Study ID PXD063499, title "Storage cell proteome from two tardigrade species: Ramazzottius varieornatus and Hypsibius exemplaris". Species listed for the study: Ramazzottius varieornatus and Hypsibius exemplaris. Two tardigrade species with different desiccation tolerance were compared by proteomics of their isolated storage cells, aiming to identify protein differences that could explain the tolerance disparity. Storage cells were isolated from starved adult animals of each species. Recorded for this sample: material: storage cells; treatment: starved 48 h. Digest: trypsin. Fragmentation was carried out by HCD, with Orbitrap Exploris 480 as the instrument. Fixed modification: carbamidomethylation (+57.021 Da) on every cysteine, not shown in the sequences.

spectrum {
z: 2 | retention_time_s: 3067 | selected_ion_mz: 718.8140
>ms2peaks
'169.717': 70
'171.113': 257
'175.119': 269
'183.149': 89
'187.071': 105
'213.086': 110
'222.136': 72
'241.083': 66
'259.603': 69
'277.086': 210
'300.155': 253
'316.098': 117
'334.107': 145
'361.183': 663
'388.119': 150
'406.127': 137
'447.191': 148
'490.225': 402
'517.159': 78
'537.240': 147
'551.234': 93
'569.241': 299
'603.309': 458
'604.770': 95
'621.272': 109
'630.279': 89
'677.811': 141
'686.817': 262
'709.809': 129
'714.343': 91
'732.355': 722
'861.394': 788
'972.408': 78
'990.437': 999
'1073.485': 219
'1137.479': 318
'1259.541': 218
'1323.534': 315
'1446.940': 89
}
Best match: LGEM[+15.9949]EEELEGER (confidence 99%)
Elemental formula: C57H93N15O26S
Precursor mass error: -0.2 ppm
Matched intensity: 84%
Bond coverage: 10 of 11
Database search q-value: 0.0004
Neutral mass: 1435.613 Da
Residues whose order the peaks leave open: G10-E11
Explained peaks: 171.113 b2; 175.119 y1; 187.071 int. GE; 277.086 int. EM[+15.9949]; 300.155 b3; 316.098 int. GEM[+15.9949]-18; 334.107 int. GEM[+15.9949]; 361.183 y3; 388.119 int. EM[+15.9949]E-18; 406.127 int. EM[+15.9949]E; 447.191 b4; 490.225 y4; 537.240 y9-64^2; 569.241 y9^2; 603.309 y5; 686.817 precursor-64^2; 709.809 precursor-18^2; 714.343 y6-18; 732.355 y6; 861.394 y7; 990.437 y8; 1137.479 y9; 1259.541 y11-64; 1323.534 y11